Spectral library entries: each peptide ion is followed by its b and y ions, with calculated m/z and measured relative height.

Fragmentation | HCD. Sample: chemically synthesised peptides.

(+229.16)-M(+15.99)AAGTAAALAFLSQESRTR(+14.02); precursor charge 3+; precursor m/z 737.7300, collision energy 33
189.135	47	y1
267.161	30	y4++
290.182	7	y2
377.206	22	b1
439.228	8	y7++
448.243	7	b2
519.280	5	b3
533.315	7	y4
569.304	7	y9++
604.823	5	y10++
661.365	7	y11++
662.358	7	y5
732.402	100	y13++
748.386	12	b6
767.920	11	y14++
818.444	6	y15++
819.423	17	b7
877.449	15	y7
882.474	14	y17++
890.460	25	b8
917.992	34	y18++
990.533	14	y8
1003.544	9	b9

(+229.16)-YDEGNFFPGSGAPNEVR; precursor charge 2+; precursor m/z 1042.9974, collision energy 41
175.119	68	y1
274.187	52	y2
393.234	32	b1
403.230	5	y3
508.260	100	b2
614.326	20	y5
637.303	30	b3
685.363	6	y6
694.325	29	b4
742.384	9	y7
808.367	81	b5
829.416	5	y8
886.438	4	y9
955.436	26	b6
983.490	21	y10
1102.504	11	b7
1130.559	5	y11
1277.627	3	y12
1448.692	2	y14
1577.734	4	y15

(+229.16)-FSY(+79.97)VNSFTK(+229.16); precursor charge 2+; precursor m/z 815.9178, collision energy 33
376.276	81	y1
377.239	100	b1
464.271	37	b2
477.323	61	y2
624.392	31	y3
707.300	30	b3
711.424	47	y4
806.369	43	b4
825.467	63	y5
920.412	33	b5
924.535	33	y6
1007.444	11	b6
1154.512	12	b7
1167.565	13	y7
1254.597	49	y8
1255.560	28	b8

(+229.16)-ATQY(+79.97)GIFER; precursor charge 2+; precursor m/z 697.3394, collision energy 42
175.119	100	y1
301.207	38	b1
304.162	18	y2
402.255	22	b2
451.230	17	y3
530.314	34	b3
564.314	4	y4
621.336	10	y5
773.343	9	b4
830.365	29	b5
943.449	12	b6
1090.517	2	b7
1093.471	7	y8
1219.560	7	b8

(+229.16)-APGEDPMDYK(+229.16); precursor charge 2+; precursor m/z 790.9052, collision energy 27
301.207	68	b1
376.276	10	y1
398.260	2	b2
441.733	2	y5++
455.282	1	b3
539.339	65	y2
584.324	9	b4
640.805	35	y9++
654.366	7	y3
699.351	85	b5
785.406	2	y4
882.459	100	y5
927.444	2	b7
997.486	7	y6
1042.471	34	b8
1183.550	3	y8
1205.535	3	b9
1280.603	54	y9

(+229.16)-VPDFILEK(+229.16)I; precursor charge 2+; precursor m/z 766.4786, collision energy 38
329.239	100	b1
426.291	1	b2
489.360	21	y2
541.318	24	b3
618.402	17	y3
688.387	7	b4
700.931	6	b8++
731.486	20	y4
801.471	7	b5
844.570	6	y5
914.555	4	b6
991.639	14	y6
1043.597	4	b7
1106.666	3	y7
1203.719	50	y8

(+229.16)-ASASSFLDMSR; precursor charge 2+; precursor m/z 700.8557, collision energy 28
175.119	21	y1
301.207	22	b1
393.191	100	y3
459.276	7	b3
508.218	6	y4
633.341	13	b5
780.409	13	b6
893.493	17	b7
1008.520	95	b8
1013.472	5	y9
1100.504	26	y10
1139.560	10	b9
1226.592	7	b10